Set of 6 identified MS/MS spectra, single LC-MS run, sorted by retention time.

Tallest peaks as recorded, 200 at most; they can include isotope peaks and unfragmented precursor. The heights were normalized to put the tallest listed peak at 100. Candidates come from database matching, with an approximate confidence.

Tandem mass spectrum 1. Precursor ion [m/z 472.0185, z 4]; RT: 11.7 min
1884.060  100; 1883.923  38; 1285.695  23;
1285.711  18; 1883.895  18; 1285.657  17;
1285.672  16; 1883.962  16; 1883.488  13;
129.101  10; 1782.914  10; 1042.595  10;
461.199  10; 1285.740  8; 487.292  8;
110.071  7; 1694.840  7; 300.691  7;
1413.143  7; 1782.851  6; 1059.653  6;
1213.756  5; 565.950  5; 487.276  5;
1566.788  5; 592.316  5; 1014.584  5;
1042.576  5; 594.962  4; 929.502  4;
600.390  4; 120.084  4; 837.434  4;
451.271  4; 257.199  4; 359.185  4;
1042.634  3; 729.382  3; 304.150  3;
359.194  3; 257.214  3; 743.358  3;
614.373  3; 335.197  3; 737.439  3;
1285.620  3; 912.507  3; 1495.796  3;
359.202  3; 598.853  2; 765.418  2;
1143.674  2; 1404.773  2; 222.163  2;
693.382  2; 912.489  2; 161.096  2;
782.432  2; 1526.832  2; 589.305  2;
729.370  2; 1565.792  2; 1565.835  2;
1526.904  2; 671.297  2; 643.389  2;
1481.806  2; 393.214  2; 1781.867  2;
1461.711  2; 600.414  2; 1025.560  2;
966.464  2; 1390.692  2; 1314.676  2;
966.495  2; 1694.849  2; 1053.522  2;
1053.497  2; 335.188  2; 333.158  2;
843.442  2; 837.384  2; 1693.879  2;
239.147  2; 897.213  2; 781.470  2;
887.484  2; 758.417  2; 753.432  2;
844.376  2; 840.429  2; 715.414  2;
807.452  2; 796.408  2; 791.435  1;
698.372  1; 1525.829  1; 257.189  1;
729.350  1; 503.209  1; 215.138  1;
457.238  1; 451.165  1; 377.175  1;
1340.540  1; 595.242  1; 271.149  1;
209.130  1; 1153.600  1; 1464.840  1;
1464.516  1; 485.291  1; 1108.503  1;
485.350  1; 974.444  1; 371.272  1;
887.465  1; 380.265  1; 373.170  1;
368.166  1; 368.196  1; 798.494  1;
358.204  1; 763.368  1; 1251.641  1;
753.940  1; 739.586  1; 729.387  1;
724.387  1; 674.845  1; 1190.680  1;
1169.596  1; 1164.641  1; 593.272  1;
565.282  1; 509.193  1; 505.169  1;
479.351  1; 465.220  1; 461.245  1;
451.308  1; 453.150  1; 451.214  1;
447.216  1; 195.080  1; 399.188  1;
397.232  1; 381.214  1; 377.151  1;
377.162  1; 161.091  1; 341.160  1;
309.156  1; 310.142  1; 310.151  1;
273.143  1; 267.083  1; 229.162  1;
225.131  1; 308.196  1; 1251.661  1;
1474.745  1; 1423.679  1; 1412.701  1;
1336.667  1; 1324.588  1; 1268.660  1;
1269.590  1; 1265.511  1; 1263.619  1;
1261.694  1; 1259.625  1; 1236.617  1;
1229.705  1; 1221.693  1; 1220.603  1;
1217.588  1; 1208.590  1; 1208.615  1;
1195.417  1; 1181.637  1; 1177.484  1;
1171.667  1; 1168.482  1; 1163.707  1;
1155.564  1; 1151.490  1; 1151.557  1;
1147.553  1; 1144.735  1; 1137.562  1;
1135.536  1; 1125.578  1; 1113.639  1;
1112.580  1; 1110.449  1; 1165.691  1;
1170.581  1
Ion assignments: 359.194 -> y3 | 487.292 -> y4 | 600.390 -> y5 | 300.691 -> y5++ | 715.414 -> y6 | 358.204 -> y6++ | 239.147 -> y6+++ | 843.442 -> y7 | 335.188 -> b6++ | 782.432 -> b7 | 929.502 -> b8 | 1042.595 -> b9 | 1285.672 -> b11 | 1526.832 -> b13 | 698.372 -> y6-NH3 | 381.214 -> b3-H2O | 765.418 -> b7-NH3 | 912.489 -> b8-NH3 | 1025.560 -> b9-NH3 | 1153.600 -> b10-NH3 | 1268.660 -> b11-NH3 | 120.084 -> imm F
First choice: NQRGGRIFLQDIKKPD
Est. probability: 90%
Could also be: nothing close
Mods: none
Share of listed intensity explained: 12%
Protein: Ferritin heavy chain (FTH1, P02794)
Position in protein: 75-90
Taxon: Homo sapiens
Order not shown by the fragments: N1-R6, K14-D16

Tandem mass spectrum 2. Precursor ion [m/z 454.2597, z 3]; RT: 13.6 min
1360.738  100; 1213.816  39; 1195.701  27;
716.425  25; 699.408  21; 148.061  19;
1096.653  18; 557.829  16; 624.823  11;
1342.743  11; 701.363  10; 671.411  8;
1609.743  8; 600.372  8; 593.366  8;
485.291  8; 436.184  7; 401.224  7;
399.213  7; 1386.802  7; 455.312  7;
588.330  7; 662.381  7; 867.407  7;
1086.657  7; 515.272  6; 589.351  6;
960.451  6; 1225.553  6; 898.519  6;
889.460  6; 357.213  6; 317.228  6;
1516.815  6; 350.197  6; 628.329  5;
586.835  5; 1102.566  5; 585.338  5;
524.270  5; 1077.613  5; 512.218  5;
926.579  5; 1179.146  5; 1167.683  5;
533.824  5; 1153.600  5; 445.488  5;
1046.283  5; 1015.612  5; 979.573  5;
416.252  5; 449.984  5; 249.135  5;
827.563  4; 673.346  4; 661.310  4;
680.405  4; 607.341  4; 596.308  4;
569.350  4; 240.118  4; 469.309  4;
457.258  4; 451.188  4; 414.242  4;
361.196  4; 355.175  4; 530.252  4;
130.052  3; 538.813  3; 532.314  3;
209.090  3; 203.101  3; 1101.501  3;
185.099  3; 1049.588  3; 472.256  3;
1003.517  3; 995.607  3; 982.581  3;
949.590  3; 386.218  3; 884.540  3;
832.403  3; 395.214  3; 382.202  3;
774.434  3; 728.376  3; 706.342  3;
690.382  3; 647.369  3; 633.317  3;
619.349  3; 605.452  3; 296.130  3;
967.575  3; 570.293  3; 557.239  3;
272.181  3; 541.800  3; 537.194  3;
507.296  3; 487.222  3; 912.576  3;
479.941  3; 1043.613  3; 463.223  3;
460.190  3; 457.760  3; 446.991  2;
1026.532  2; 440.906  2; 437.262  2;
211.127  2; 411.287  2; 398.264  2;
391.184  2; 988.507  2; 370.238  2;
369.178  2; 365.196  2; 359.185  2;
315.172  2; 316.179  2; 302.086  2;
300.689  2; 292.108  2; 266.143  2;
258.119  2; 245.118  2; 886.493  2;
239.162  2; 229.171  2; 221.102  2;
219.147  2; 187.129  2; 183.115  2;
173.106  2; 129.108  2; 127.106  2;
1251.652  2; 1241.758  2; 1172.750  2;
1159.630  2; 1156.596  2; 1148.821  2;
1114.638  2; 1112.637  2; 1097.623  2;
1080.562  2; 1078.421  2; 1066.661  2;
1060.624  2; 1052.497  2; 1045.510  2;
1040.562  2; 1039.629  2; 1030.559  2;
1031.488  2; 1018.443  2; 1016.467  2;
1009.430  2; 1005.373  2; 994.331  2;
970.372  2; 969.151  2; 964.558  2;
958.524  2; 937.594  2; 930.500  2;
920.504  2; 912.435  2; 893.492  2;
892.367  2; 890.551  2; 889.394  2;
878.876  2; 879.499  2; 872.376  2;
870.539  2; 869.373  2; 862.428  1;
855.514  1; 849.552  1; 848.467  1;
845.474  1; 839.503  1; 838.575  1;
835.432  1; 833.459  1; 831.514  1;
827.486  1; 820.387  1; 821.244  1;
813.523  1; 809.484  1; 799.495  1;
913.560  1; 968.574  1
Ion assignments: 148.061 -> y1 | 662.381 -> y6 | 401.224 -> b3 | 515.272 -> b4 | 699.408 -> b6 | 350.197 -> b6++ | 827.486 -> b7 | 414.242 -> b7++ | 507.296 -> b9++ | 1114.638 -> b10 | 557.829 -> b10++ | 607.341 -> b11++ | 130.052 -> y1-H2O | 472.256 -> y9-NH3++ | 249.135 -> b4-H2O++ | 809.484 -> b7-H2O | 995.607 -> b9-H2O | 1096.653 -> b10-H2O | 1097.623 -> b10-NH3 | 1195.701 -> b11-H2O | 799.495 -> a7 | 416.252 -> KSVT internal
First choice: FPRNLAKSVTVE
Est. probability: 99%
Could also be: nothing close
Mods: none
Share of listed intensity explained: 18%
Order not shown by the fragments: F1-R3, L5-A6, S8-V9

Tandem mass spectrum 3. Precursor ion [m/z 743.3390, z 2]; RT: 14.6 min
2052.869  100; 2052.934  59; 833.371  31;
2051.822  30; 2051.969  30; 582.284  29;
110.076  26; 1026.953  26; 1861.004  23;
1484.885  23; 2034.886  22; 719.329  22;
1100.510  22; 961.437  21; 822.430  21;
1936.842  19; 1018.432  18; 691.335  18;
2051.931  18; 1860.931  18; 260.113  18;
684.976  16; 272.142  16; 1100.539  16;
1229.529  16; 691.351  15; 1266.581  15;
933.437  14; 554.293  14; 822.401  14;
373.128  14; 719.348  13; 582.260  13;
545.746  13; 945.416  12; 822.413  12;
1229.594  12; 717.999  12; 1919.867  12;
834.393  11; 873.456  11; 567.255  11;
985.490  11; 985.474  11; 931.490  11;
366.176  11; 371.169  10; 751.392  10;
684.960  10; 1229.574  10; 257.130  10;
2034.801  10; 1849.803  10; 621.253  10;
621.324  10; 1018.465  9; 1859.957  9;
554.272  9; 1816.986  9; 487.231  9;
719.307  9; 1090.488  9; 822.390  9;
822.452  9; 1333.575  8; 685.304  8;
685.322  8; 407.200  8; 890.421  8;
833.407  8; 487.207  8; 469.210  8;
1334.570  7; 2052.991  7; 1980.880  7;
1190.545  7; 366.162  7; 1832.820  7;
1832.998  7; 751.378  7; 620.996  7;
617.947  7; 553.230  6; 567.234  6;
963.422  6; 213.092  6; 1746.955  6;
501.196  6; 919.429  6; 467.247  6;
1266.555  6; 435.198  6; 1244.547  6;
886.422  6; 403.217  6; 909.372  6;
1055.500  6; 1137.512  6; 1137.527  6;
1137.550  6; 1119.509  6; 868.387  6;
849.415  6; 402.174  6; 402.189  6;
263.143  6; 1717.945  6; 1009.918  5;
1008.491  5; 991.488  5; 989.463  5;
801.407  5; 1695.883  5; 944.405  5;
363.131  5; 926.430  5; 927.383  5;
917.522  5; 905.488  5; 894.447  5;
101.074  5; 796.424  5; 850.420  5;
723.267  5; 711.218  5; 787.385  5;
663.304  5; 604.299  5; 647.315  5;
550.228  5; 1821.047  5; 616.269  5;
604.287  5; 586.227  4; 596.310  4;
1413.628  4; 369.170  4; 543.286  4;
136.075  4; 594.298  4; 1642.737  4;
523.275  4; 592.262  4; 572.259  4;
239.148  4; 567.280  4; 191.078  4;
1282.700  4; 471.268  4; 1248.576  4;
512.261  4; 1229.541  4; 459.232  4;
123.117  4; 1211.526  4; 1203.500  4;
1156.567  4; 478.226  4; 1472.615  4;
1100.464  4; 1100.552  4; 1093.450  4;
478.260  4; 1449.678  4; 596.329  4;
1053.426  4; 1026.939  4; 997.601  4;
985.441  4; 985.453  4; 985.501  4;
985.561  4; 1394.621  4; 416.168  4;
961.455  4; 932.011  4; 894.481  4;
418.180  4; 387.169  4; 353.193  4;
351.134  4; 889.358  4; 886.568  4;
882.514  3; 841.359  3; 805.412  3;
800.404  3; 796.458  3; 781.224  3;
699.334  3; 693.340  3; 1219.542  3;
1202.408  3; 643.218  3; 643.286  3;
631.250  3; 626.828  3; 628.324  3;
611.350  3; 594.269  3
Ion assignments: 567.255 -> y4 | 751.378 -> y6 | 822.413 -> y7 | 985.474 -> y8 | 1100.510 -> y9 | 1229.529 -> y10 | 257.130 -> b3 | 501.196 -> b5 | 919.429 -> b9 | 1190.545 -> b11 | 550.228 -> y4-NH3 | 663.304 -> y5-NH3 | 1211.526 -> y10-H2O | 101.074 -> a2 | 136.075 -> imm Y
First choice: AGQEDYAAIRDNY
Est. probability: 90%
Could also be: nothing close
Mods: none
Share of listed intensity explained: 7%
Order not shown by the fragments: A1-Q3, A8-I9, R10-D11, N12-Y13

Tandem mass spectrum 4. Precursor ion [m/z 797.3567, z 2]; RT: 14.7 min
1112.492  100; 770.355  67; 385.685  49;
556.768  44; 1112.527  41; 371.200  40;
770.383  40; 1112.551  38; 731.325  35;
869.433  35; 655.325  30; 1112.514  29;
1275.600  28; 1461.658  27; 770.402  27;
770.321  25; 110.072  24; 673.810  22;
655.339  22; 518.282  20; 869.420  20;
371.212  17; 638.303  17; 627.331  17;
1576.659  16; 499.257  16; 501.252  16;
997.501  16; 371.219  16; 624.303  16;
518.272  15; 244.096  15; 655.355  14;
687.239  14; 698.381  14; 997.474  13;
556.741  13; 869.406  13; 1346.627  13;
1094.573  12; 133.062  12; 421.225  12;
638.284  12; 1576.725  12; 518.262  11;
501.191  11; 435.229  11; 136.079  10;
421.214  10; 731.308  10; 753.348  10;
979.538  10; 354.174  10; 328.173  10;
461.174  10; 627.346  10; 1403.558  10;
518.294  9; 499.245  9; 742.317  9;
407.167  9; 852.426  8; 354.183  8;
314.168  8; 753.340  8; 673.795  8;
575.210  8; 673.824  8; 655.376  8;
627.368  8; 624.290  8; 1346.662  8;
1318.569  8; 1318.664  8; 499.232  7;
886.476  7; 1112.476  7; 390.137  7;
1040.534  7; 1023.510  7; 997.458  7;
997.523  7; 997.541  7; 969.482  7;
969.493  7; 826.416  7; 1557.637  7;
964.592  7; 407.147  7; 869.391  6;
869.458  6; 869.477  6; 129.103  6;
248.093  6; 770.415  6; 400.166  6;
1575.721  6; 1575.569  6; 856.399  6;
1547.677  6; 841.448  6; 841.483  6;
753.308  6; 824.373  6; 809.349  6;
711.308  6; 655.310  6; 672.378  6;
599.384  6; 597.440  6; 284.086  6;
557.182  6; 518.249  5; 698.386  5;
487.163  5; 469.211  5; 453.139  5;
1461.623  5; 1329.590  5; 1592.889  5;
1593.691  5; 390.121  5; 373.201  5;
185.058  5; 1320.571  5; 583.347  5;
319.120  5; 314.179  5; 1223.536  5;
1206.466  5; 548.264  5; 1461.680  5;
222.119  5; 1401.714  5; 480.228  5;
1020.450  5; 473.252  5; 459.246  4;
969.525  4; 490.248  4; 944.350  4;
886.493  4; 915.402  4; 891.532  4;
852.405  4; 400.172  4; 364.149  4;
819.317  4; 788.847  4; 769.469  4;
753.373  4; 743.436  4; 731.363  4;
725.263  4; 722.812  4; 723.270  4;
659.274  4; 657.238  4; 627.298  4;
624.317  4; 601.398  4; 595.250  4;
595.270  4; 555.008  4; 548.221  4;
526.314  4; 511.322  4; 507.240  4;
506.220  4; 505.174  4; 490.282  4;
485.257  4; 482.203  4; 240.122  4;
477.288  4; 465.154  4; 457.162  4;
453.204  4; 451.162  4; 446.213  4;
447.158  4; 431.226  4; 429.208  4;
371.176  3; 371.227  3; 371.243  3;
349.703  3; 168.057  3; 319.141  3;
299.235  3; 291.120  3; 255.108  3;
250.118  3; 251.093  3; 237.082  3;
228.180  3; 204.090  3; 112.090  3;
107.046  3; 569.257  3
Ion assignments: 133.062 -> y1 | 248.093 -> y2 | 319.120 -> y3 | 482.203 -> y4 | 725.263 -> y6 | 824.373 -> y7 | 1223.536 -> y10 | 371.200 -> b3 | 518.272 -> b4 | 655.325 -> b5 | 770.355 -> b6 | 385.685 -> b6++ | 869.420 -> b7 | 435.229 -> b7++ | 997.474 -> b8 | 499.245 -> b8++ | 1112.514 -> b9 | 556.768 -> b9++ | 1275.600 -> b10 | 638.284 -> b10++ | 1346.627 -> b11 | 673.810 -> b11++ | 1461.658 -> b12 | 731.325 -> b12++ | 465.154 -> y4-NH3 | 1206.466 -> y10-NH3 | 354.174 -> b3-NH3 | 501.252 -> b4-NH3 | 638.303 -> b5-NH3 | 753.340 -> b6-NH3 | 852.426 -> b7-NH3 | 490.248 -> b8-H2O++ | 548.264 -> b9-NH3++ | 1329.590 -> b11-NH3 | 722.812 -> b12-NH3++ | 228.180 -> a2 | 490.282 -> a4 | 627.331 -> a5 | 969.493 -> a8 | 788.847 -> p-NH3++ | 1593.691 -> p | 400.166 -> DFH internal | 480.228 -> HDVQ internal | 499.232 -> VDFH internal | 506.220 -> VQDY internal | 110.072 -> imm H | 112.090 -> imm R-NH3
First choice: RVDFHDVQDYADN
Est. probability: 99%
Could also be: nothing close
Mods: none
Share of listed intensity explained: 35%
Protein: Ras-related protein Rab-24 (RAB24, Q969Q5)
Position in protein: 133-145
Taxon: Homo sapiens
Order not shown by the fragments: R1-D3

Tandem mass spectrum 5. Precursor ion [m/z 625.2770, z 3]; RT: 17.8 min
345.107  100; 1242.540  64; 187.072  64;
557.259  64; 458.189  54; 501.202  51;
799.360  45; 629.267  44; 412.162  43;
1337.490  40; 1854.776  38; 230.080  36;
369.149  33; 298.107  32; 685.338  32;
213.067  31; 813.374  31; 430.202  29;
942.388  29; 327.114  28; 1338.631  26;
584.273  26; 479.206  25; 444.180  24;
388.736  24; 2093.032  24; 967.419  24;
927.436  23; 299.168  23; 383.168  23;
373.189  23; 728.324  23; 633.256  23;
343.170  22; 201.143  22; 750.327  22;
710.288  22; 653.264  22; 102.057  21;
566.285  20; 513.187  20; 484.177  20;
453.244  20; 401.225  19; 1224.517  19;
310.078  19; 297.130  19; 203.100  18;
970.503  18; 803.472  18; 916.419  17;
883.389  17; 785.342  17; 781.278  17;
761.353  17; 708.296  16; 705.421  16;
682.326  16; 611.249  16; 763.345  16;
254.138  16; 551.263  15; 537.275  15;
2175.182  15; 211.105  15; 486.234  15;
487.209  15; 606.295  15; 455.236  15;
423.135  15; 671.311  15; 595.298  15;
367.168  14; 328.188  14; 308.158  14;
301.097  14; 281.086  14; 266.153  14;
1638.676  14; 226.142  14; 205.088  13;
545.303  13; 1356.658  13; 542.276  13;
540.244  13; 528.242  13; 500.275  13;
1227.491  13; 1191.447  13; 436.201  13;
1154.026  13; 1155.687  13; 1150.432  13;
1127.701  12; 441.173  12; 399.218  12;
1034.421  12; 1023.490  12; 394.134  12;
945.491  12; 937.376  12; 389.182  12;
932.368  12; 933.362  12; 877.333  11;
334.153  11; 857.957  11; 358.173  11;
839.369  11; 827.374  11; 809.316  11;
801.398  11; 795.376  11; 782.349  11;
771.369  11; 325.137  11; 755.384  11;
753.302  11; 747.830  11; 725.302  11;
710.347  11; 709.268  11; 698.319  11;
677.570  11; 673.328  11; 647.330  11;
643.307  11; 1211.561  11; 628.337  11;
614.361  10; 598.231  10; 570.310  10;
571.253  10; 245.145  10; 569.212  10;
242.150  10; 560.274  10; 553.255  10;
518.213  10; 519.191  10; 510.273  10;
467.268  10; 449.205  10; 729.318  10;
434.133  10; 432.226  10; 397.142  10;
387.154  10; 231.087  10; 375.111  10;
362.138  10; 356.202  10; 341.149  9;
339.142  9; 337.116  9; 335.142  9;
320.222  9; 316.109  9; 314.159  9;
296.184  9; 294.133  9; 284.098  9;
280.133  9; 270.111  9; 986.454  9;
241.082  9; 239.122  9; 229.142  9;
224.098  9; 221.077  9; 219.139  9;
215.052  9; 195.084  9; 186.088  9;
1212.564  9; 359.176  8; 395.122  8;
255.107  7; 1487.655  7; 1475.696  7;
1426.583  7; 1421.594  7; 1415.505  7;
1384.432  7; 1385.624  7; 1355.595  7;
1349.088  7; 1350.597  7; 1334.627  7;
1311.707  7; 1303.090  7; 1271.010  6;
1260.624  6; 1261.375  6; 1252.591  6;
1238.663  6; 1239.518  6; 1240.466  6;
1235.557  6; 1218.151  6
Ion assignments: 205.088 -> y2 | 519.191 -> y5 | 932.368 -> y9 | 230.080 -> b2 | 345.107 -> b3 | 458.189 -> b4 | 557.259 -> b5 | 685.338 -> b6 | 813.374 -> b8 | 942.388 -> b9 | 1242.540 -> b12 | 1355.595 -> b13 | 187.072 -> y2-H2O | 316.109 -> y3-H2O | 501.202 -> y5-H2O | 671.311 -> y7-H2O | 799.360 -> y8-H2O | 441.173 -> b4-NH3 | 540.244 -> b5-NH3 | 725.302 -> b7-NH3 | 795.376 -> b8-H2O | 1224.517 -> b12-H2O | 1338.631 -> b13-NH3 | 430.202 -> a4 | 328.188 -> DIV internal | 343.170 -> NDI internal | 356.202 -> VQGA internal | 444.180 -> AEDQ internal | 102.057 -> imm E | 231.087 -> b2 isotope | 933.362 -> y9 isotope
First choice: DNDIVQGAEDQGIQGEEG
Est. probability: 99%
Could also be: nothing close
Mods: none
Share of listed intensity explained: 27%
Protein: Golgi integral membrane protein 4 (GOLIM4, O00461)
Position in protein: 487-504
Taxon: Homo sapiens
Order not shown by the fragments: D1-N2, G7-A8, D10-G12, Q14-E16, E17-G18

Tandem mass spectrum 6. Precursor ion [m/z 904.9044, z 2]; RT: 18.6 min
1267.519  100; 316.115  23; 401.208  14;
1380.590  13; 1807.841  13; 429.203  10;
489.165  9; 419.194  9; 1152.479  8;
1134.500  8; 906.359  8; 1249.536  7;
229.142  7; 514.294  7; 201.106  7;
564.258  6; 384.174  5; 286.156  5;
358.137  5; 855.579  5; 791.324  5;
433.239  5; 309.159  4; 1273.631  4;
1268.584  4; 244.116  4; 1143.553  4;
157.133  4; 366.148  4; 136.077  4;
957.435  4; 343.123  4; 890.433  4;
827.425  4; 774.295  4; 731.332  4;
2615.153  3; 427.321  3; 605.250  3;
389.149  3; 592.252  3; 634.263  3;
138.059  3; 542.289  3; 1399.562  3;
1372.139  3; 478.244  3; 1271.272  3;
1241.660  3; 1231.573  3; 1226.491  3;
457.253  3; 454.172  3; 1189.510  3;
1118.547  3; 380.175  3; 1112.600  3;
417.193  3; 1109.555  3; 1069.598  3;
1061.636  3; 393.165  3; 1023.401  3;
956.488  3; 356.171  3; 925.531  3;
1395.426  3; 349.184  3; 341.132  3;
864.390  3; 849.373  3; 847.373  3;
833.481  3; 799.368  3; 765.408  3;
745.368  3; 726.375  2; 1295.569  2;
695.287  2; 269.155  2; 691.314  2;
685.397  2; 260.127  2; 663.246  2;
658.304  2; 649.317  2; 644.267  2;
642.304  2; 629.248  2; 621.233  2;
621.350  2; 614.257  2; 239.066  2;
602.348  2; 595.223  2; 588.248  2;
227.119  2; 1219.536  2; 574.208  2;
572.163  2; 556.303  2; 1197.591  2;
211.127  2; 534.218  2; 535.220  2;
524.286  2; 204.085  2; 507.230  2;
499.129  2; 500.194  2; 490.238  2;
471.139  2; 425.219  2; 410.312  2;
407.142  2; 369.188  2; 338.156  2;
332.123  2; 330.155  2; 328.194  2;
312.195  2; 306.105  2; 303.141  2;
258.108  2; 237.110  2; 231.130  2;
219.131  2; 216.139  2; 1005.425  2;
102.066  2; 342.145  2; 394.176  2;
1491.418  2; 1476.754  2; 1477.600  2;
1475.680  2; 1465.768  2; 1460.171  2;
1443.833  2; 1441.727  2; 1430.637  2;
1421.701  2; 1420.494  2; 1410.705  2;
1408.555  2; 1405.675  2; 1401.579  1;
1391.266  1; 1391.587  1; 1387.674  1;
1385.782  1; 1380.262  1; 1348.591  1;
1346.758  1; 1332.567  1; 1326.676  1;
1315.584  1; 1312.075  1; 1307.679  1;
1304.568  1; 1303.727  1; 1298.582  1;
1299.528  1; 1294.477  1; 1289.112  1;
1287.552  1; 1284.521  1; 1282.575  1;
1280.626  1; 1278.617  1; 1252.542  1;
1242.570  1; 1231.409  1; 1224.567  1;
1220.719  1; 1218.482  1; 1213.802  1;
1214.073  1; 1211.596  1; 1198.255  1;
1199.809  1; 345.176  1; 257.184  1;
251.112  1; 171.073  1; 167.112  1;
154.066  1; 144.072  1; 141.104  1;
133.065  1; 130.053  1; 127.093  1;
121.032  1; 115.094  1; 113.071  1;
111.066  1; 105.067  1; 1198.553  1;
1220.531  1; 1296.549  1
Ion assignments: 419.194 -> y3 | 534.218 -> y4 | 791.324 -> y6 | 535.220 -> y8++ | 1267.519 -> y10 | 634.263 -> y10++ | 1380.590 -> y11 | 316.115 -> b3 | 429.203 -> b4 | 542.289 -> b5 | 774.295 -> y6-NH3 | 1152.479 -> y9-H2O | 1249.536 -> y10-H2O | 1475.680 -> y12-H2O | 524.286 -> b5-H2O | 401.208 -> a4 | 514.294 -> a5 | 312.195 -> LPT internal | 136.077 -> imm Y
First choice: AEDILPTYDQEDRED
Est. probability: 90%
Could also be: nothing close
Mods: none
Share of listed intensity explained: 33%
Protein: Apolipoprotein L6 (APOL6, Q9BWW8)
Position in protein: 142-156
Taxon: Homo sapiens
Order not shown by the fragments: A1-D3, P6-T7, Y8-D9, Q10-E11, R13-D15

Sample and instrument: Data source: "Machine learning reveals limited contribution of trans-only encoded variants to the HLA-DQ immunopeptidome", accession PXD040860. The sample is from Homo sapiens. Experimental condition: run type: fraction series; strain: IHW09063; material: HLA-homozygous B lymphoblastoid cells; medium: RPMI with 15% fetal bovine serum and sodium pyruvate; extract: HLA-DQ-bound peptides (SPVL3 antibody affinity eluate); fraction: RP-HPLC fraction 19. Digestion enzyme: none used. The spectra were recorded on TripleTOF 5600.